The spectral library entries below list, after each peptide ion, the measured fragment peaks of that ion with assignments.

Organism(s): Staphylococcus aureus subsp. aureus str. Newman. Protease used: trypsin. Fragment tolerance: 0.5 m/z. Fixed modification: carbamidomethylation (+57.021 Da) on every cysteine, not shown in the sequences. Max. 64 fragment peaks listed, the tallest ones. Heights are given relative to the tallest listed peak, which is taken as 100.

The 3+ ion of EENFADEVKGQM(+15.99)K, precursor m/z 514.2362
#1 175.07: 2
#2 185.16: 2
#3 199.19: 3
#4 207.98: 1
#5 225.21: 2
#6 227.17: 1
#7 234.14: 1
#8 241.06: 4 (b2-H2O)
#9 242.10: 9
#10 290.22: 2
#11 294.08: 1
#12 295.57: 1
#13 303.15: 2
#14 304.17: 4 (y5++)
#15 313.18: 3
#16 316.13: 2
#17 338.18: 2
#18 353.72: 10 (y6++ or b6++)
#19 355.15: 18 (b3-H2O)
#20 356.08: 2
#21 403.94: 6
#22 409.25: 8
#23 413.25: 5
#24 415.12: 6
#25 418.20: 15 (y7++ or b7++)
#26 428.12: 13
#27 474.27: 18
#28 475.78: 41 (y8++)
#29 479.26: 50 (y4)
#30 496.47: 26
#31 502.41: 100
#32 505.01: 22
#33 505.82: 7
#34 528.41: 5
#35 556.26: 4
#36 573.32: 6 (b5-H2O)
#37 584.92: 28 (y10++)
#38 587.34: 4
#39 607.36: 6 (y5)
#40 633.37: 10
#41 641.87: 27 (y11++)
#42 643.15: 12
#43 647.40: 4
#44 658.34: 58
#45 678.96: 66
#46 699.80: 5
#47 706.46: 4
#48 711.94: 5
#49 714.55: 24
#50 715.56: 4
#51 737.41: 6
#52 738.47: 4
#53 785.55: 4
#54 786.46: 39
#55 800.21: 4
#56 817.59: 2
#57 824.48: 3
#58 835.65: 2
#59 850.02: 1
#60 875.59: 2
#61 893.62: 1
#62 895.56: 1
#63 896.71: 2
#64 897.72: 1
Confidence: 99%

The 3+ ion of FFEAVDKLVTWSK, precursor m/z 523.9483
#1 267.11: 14 (a2)
#2 268.16: 2
#3 288.15: 1
#4 295.13: 7 (b2)
#5 410.22: 1
#6 420.33: 2 (y3)
#7 424.21: 2 (b3)
#8 431.30: 2
#9 461.65: 3
#10 488.70: 3 (y8++)
#11 495.30: 3 (b4)
#12 496.33: 2
#13 505.35: 4
#14 506.17: 6
#15 511.61: 3
#16 538.32: 3 (y9++)
#17 573.95: 15 (y10++)
#18 594.36: 1 (b5)
#19 617.07: 1
#20 620.40: 7 (y5)
#21 621.46: 2 (y5 13C)
#22 629.57: 19 (y11-H2O++)
#23 638.52: 100 (y11++)
#24 639.35: 2
#25 693.93: 1
#26 709.47: 1 (b6)
#27 712.11: 30 (y12++)
#28 733.53: 2 (y6)
#29 837.45: 4 (b7)
#30 950.66: 2 (b8)
Confidence: 99%

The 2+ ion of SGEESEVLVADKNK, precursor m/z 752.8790
#1 243.18: 6 (y2-H2O)
#2 244.08: 5
#3 261.18: 13 (y2)
#4 298.11: 6
#5 316.13: 7
#6 328.18: 8
#7 385.26: 7
#8 389.24: 28 (y3)
#9 403.25: 10 (b4)
#10 411.18: 5
#11 427.19: 6
#12 429.29: 5
#13 472.18: 6 (b5-H2O)
#14 486.32: 5 (y4-H2O)
#15 488.21: 5
#16 504.36: 24 (y4)
#17 528.43: 6
#18 538.29: 7
#19 552.01: 14 (y10++)
#20 557.32: 18 (y5-H2O)
#21 558.32: 21 (y5-NH3)
#22 575.31: 100 (y5)
#23 576.42: 21 (y5 13C)
#24 601.30: 22 (b6-H2O)
#25 607.52: 13 (y11-H2O++)
#26 616.59: 31 (y11++)
#27 619.24: 11 (b6)
#28 672.15: 12
#29 674.39: 75 (y6)
#30 675.54: 16 (y6 13C)
#31 680.83: 11 (y12++)
#32 700.29: 30 (b7-H2O)
#33 717.81: 20
#34 718.46: 19 (b7)
#35 734.55: 32
#36 735.39: 27
#37 744.15: 27 (precursor-H2O++)
#38 787.53: 92 (y7)
#39 788.63: 20 (y7 13C)
#40 795.31: 9
#41 813.39: 25 (b8-H2O)
#42 814.51: 6 (b8-H2O 13C)
#43 831.43: 39 (b8)
#44 832.49: 7 (b8 13C)
#45 886.58: 51 (y8)
#46 887.56: 11 (y8 13C)
#47 894.51: 6
#48 902.46: 5 (a9)
#49 912.48: 22 (b9-H2O)
#50 930.47: 35 (b9)
#51 931.59: 14 (b9 13C)
#52 983.59: 6 (b10-H2O)
#53 998.51: 11 (y9-NH3)
#54 1001.54: 12 (b10)
#55 1015.64: 24 (y9)
#56 1086.07: 7
#57 1102.73: 46 (y10)
#58 1103.72: 16 (y10 13C)
#59 1116.66: 10 (b11)
#60 1117.75: 7 (b11 13C)
#61 1231.85: 13 (y11)
#62 1358.79: 6 (b13)
#63 1359.69: 6 (b13 13C)
#64 1376.75: 7
Confidence: 99%

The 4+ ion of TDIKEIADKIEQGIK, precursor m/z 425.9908
#1 128.99: 1
#2 171.02: 3
#3 189.04: 2 (a2)
#4 217.01: 6 (b2)
#5 232.34: 1
#6 294.31: 2
#7 327.87: 3
#8 334.63: 2 (y9+++)
#9 336.80: 11
#10 350.87: 1
#11 363.48: 2
#12 372.34: 4 (y10+++)
#13 386.16: 1
#14 408.36: 7 (y7++)
#15 409.36: 2
#16 417.32: 30
#17 456.42: 2
#18 458.02: 8 (b4 or y12+++)
#19 465.95: 15 (y8++)
#20 489.84: 6
#21 495.86: 100 (y13+++)
#22 501.48: 39 (y9++)
#23 528.14: 4
#24 528.85: 2
#25 534.20: 50 (y14+++)
#26 557.97: 8 (y10++)
#27 569.38: 3 (b5-H2O)
#28 587.36: 3 (b5)
#29 613.57: 3
#30 622.62: 10 (y11++)
#31 686.72: 4
#32 687.51: 2
#33 700.37: 2
#34 721.42: 1
Confidence: 99%